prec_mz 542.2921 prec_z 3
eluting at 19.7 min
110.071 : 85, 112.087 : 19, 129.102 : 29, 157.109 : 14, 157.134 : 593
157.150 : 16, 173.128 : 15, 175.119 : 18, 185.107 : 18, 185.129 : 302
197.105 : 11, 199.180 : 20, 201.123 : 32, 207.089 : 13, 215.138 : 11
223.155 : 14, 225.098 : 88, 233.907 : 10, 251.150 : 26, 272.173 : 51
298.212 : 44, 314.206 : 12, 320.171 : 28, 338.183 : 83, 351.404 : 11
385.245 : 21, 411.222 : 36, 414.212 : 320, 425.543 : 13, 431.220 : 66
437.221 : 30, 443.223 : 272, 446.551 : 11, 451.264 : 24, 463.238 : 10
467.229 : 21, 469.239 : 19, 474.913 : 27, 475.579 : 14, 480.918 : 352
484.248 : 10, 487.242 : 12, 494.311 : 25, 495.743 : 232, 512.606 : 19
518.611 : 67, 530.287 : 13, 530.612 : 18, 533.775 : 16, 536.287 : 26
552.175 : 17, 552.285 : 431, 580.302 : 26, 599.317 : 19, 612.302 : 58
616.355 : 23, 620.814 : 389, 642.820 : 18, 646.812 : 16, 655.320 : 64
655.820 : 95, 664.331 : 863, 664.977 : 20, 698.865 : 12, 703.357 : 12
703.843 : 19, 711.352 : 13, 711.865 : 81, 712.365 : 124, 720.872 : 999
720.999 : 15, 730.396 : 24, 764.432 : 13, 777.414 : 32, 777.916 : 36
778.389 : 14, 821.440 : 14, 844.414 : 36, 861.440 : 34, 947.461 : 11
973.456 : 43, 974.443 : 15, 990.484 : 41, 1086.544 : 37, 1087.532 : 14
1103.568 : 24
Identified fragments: 175.119 [y1], 272.173 [y2], 616.355 [y5], 730.396 [y6], 861.440 [y7], 431.220 [y7++], 990.484 [y8], 495.743 [y8++], 1103.568 [y9], 552.285 [y9++], 620.814 [y10++], 664.331 [y11++], 443.223 [y11+++], 720.872 [y12++], 480.918 [y12+++], 777.414 [y13++], 518.611 [y13+++], 185.129 [b2], 298.212 [b3], 385.245 [b4], 764.432 [b7], 157.109 [y1-H2O], 844.414 [y7-NH3], 973.456 [y8-NH3], 1086.544 [y9-NH3], 612.302 [y10-NH3++], 655.320 [y11-H2O++], 655.820 [y11-NH3++], 711.865 [y12-H2O++], 712.365 [y12-NH3++], 157.134 [a2], 536.287 [precursor-H2O+++], 173.128 [LS-CO internal], 197.105 [SH-CO internal], 201.123 [LS internal], 207.089 [SH-H2O internal], 223.155 [HL-CO internal], 225.098 [SH internal], 251.150 [HL internal], 314.206 [ILS internal], 320.171 [LSH-H2O internal], 338.183 [LSH internal], 451.264 [ILSH internal], 467.229 [SHLE internal], 110.071 [imm H], 112.087 [imm R-NH3], 777.916 [y13++ iso1]
Call: AILSHLEMNSTRPR 99%
Mods: none
Elemental formula: C68H117N23O21S
Monoisotopic mass: 1623.8515 Da
Mass error: +1.8 ppm
Bonds covered: 11 of 13
Source protein: DNA mismatch repair protein MutS (mutS, B2UMX9)
Organism: Akkermansia muciniphila
Order taken from the database: S10-R12

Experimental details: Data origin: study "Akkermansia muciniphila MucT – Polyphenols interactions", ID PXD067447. Species: Akkermansia muciniphila ATCC BAA-835. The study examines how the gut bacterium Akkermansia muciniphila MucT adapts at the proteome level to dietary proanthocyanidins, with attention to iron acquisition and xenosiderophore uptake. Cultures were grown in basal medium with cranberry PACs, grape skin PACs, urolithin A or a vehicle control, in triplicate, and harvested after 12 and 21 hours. Experimental condition: strain: MucT (ATCC BAA-835); material: cells; medium: basal medium; treatment: vehicle control; time: 21 h. Protease: trypsin. Peptides were fragmented with HCD and the spectra were recorded on Orbitrap Exploris 480.